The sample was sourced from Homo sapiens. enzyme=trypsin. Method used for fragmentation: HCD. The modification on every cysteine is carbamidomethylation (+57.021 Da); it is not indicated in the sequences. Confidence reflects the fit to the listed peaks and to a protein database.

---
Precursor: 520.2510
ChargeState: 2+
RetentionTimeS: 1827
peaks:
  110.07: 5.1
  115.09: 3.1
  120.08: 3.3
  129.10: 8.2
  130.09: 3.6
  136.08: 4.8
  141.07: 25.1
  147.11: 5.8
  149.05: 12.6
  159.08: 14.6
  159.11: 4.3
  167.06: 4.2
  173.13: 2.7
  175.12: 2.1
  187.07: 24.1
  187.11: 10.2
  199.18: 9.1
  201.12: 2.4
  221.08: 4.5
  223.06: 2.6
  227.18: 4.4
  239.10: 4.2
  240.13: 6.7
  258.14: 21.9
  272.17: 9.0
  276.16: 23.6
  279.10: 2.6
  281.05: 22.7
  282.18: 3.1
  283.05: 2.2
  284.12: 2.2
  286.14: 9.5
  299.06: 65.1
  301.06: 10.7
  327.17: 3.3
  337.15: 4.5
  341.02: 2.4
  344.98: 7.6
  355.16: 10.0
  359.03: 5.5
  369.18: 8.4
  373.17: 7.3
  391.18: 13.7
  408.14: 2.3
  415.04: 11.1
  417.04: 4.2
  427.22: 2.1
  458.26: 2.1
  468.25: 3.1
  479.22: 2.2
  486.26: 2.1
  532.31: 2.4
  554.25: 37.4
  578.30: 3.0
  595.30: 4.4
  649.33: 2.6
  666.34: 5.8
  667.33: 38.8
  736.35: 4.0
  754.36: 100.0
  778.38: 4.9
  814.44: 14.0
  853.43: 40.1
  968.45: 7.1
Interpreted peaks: 147.11 y1 +K, 276.16 y2 +E, 391.18 y3 +N(deam), 554.25 y4 +Y, 667.33 y5 +L, 754.36 y6 +S, 853.43 y7 +V, 427.22 y7²⁺, 968.45 y8 +D, 187.07 b2 +AD, 286.14 b3 +V, 373.17 b4 +S, 486.26 b5 +L, 129.10 y1-H2O, 130.09 y1-NH3, 736.35 y6-H2O, 355.16 b4-H2O, 468.25 b5-H2O, 159.08 a2, 258.14 a3, 458.26 a5, 159.11 int. VS-CO, 173.13 int. SL-CO, 187.11 int. VS, 201.12 int. SL, 279.10 int. YN(deam), 408.14 int. YN(deam)E, 479.22 int. SLYN(deam), 136.08 immonium Y
Candidate: ADVSLYN(deam)EK 99%
Mods: deamidation on N7 | Molecular formula: C45H70N10O18 | Error: +0.5 ppm | Intensity explained: 59% | Source protein: Disintegrin and metalloproteinase domain-containing protein 2 (ADAM2, Q99965) | Species: Homo sapiens | Order not shown by the fragments: none